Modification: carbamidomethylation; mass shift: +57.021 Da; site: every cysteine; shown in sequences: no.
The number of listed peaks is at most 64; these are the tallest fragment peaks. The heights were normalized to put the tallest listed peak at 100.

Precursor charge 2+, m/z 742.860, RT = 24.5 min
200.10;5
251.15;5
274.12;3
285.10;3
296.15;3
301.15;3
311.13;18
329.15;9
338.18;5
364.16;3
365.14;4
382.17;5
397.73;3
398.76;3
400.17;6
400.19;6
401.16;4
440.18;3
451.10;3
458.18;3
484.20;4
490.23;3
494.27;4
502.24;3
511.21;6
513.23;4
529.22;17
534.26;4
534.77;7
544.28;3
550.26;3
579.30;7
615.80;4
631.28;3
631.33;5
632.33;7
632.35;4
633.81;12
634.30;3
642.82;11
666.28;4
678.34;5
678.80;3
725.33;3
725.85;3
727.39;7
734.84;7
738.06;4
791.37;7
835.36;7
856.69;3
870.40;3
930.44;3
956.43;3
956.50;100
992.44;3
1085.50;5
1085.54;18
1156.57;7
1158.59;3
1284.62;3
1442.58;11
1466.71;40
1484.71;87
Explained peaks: {"338.18": "y2+", "494.27": "y4+", "631.33": "y5+", "956.50": "y8+", "1085.54": "y9+", "1156.57": "y10+", "1284.62": "y11+", "642.82": "y11++", "678.34": "y12++", "329.15": "b3+", "400.19": "b4+", "529.22": "b5+", "727.39": "y6-NH3+", "534.26": "y9-H2O++", "633.81": "y11-H2O++", "634.30": "y11-NH3++", "311.13": "b3-H2O+", "382.17": "b4-H2O+", "511.21": "b5-H2O+", "301.15": "a3+", "1484.71": "parent+", "200.10": "int(AQ)", "251.15": "int(LH)"}
Potential peptides:
#1 EAQAEPDLHGVYR - confident, 99%
Modifications: none
Chemical formula: C64H97N19O22
Matched intensity: 63%
Backbone bonds with an ion: 8 of 12
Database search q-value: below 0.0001
From protein: protein O-GlcNAc transferase (CCNA_01164, A0A0H3C799)
Neutral mass: 1483.705 Da
Order taken from the database: P6-L8, G10-V11, Y12-R13

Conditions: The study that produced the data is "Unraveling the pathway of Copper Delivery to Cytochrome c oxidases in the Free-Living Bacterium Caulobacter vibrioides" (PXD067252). The biological material was derived from Caulobacter vibrioides NA1000. Experimental condition: strain: NA1000; material: whole cells. Protease for the digest: trypsin. Instrument | timsTOF Pro.